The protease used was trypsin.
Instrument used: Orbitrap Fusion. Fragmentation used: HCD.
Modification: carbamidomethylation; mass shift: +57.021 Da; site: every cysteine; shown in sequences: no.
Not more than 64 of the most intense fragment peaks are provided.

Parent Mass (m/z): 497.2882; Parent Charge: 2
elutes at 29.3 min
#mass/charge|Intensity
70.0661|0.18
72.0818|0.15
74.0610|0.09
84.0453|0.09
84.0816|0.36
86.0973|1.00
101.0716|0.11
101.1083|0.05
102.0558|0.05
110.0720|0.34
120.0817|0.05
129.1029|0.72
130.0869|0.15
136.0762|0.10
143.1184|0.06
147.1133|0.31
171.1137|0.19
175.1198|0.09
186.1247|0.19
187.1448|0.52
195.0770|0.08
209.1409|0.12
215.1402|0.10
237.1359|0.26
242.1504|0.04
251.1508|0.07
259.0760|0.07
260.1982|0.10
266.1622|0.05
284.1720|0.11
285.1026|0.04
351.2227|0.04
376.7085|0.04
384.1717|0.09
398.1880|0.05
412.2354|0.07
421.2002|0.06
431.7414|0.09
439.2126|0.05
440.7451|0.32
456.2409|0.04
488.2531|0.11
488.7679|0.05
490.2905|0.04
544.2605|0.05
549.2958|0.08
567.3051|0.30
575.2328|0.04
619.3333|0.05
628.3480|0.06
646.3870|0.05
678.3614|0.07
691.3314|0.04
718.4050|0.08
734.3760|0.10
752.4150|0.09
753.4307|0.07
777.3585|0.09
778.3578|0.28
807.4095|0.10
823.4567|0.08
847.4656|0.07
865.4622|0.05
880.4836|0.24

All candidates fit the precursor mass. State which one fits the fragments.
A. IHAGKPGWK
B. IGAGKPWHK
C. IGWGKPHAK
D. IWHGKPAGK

B. Count the b and y ions that match: 5 for A, 12 for B, 7 for C and 4 for D.

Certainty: 99%
Explained peaks: y1+ at 147.1133, y2+ at 284.1720, y4+ at 567.3051, y6+ at 752.4150, y6++ at 376.7085, y7+ at 823.4567, y7++ at 412.2354, y8+ at 880.4836, y8++ at 440.7451, b2+ at 171.1137, b3+ at 242.1504, b8+ at 847.4656, y1-H2O+ at 129.1029, y1-NH3+ at 130.0869, y2-H2O+ at 266.1622, y4-H2O+ at 549.2958, a2+ at 143.1184, precursor-NH3++ at 488.7679, internal-GK at 186.1247, internal-PWH at 421.2002, imm. P at 70.0661, imm. K-NH3 at 84.0816, imm. L/I at 86.0973, imm. K at 101.1083, imm. H at 110.0720